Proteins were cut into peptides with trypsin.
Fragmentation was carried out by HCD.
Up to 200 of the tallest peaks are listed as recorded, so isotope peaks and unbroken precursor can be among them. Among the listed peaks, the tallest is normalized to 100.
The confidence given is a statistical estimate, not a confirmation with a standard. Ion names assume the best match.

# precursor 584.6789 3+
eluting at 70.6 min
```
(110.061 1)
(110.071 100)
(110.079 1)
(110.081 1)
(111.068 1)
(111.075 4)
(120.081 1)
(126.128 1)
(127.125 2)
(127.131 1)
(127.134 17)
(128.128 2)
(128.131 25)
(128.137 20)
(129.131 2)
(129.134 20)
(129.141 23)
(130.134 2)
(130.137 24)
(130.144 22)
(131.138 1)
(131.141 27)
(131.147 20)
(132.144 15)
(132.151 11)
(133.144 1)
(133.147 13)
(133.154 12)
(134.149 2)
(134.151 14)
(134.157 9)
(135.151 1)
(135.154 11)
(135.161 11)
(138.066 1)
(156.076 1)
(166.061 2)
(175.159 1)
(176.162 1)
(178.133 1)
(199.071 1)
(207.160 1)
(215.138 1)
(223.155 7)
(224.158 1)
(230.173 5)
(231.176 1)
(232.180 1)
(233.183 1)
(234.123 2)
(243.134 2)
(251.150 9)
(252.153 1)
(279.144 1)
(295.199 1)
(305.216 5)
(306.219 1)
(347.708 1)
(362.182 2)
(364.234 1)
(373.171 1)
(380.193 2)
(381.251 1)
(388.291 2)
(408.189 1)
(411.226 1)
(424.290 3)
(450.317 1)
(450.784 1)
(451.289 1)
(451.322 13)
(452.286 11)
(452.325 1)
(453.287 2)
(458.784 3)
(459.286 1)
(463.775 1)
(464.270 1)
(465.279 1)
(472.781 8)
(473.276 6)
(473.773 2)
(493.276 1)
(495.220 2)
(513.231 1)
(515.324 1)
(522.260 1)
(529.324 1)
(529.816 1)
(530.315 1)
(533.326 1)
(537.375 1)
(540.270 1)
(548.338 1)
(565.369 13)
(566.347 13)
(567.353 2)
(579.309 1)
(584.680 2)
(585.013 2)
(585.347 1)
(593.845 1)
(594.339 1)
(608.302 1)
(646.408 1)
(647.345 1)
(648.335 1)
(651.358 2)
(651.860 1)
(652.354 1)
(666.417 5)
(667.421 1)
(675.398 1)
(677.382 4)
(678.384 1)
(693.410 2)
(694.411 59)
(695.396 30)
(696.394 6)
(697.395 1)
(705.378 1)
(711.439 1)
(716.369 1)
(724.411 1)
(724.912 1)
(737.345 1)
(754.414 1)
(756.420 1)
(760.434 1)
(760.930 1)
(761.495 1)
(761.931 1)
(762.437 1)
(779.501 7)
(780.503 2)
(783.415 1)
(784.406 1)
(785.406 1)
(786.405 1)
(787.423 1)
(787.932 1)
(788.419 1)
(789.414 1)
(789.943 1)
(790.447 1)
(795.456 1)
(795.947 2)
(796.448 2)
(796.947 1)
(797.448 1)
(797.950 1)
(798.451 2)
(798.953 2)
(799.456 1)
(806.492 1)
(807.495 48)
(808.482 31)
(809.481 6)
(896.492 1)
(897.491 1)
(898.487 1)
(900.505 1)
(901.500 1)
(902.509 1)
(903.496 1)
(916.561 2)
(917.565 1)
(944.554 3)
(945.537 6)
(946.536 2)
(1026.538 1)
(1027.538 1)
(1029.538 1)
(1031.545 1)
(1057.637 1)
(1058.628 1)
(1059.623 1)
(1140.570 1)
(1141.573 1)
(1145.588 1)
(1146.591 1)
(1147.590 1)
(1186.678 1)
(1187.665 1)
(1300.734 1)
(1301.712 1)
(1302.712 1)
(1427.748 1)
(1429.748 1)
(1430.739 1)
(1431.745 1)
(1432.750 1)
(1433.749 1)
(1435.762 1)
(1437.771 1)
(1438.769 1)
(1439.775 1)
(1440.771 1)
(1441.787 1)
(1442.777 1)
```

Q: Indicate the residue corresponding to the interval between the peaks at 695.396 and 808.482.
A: With a residue mass of 113.084, leucine or isoleucine (L/I) matches the gap of 113.086.

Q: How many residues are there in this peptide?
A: The peptide is 9 residues long.

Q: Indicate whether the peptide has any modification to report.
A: Yes, report a TMTpro tag on the N-terminus and a TMTpro tag on K9.

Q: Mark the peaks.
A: y1 +K(+304.21) at 451.322; y2 +D at 566.347; y3 +E at 695.396; y4 +L at 808.482; y5 +H at 945.537; y5^2 at 473.276; y6 +L at 1058.628; y6^2 at 529.816; y7 +E at 1187.665; y7^2 at 594.339; y8 +L at 1300.734; b1 +(+304.21)-F at 452.286; b2 +L at 565.369; b3 +E at 694.411; b4 +L at 807.495; b5 +H at 944.554; b5^2 at 472.781; b6 +L at 1057.637; b6^2 at 529.324; b7 +E at 1186.678; b7^2 at 593.845; b8 +D at 1301.712; b8^2 at 651.358; y2-H2O at 548.338; y3-H2O at 677.382; y5-H2O^2 at 464.270; b5-H2O^2 at 463.775; a1 at 424.290; a2 at 537.375; a3 at 666.417; a4 at 779.501; a5 at 916.561; precursor^3 at 584.680; internal LE-CO at 215.138; internal LH-CO at 223.155; internal LE at 243.134; internal LH at 251.150; internal ELH-H2O at 362.182; internal LHL at 364.234; internal ELH at 380.193; internal LELH at 493.276; internal HLED at 495.220; immonium H at 110.071; immonium F at 120.081; tag ion at 305.216; reporter ion at 126.128; reporter ion at 127.125; reporter ion at 127.131; reporter ion at 127.134; reporter ion at 128.128; reporter ion at 128.131; reporter ion at 128.137; reporter ion at 129.131; reporter ion at 129.134; reporter ion at 129.141; reporter ion at 130.134; reporter ion at 130.137; reporter ion at 130.144; reporter ion at 131.138; reporter ion at 131.141; reporter ion at 131.147; reporter ion at 132.144; reporter ion at 132.151; reporter ion at 133.144; reporter ion at 133.147; reporter ion at 133.154; reporter ion at 134.149; reporter ion at 134.151; reporter ion at 134.157; reporter ion at 135.151; reporter ion at 135.154; reporter ion at 135.161; internal LH-CO M+1 at 224.158; internal LH M+1 at 252.153; tag ion M+1 at 306.219; y1 M+1 at 452.325; b1 M+1 at 453.287; y5^2 M+1 at 473.773; y6^2 M+1 at 530.315; y2 M+1 at 567.353; precursor^3 M+1 at 585.013; precursor^3 M+2 at 585.347; b8^2 M+1 at 651.860; a3 M+1 at 667.421; y3-H2O M+1 at 678.384; y3 M+1 at 696.394; y3 M+2 at 697.395; a4 M+1 at 780.503; y4 M+1 at 809.481; a5 M+1 at 917.565; y5 M+1 at 946.536; y6 M+1 at 1059.623; b8 M+1 at 1302.712

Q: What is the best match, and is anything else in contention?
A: (+304.21)-FLELHLEDK(+304.21)
Estimated confidence: almost certain, 99%

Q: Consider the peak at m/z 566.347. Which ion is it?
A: The ion y2 accounts for m/z 566.347: the last 2 residues (DK), charge 1+.

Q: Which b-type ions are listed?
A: b1, b2, b3, b4, b5, b6, b7 and b8.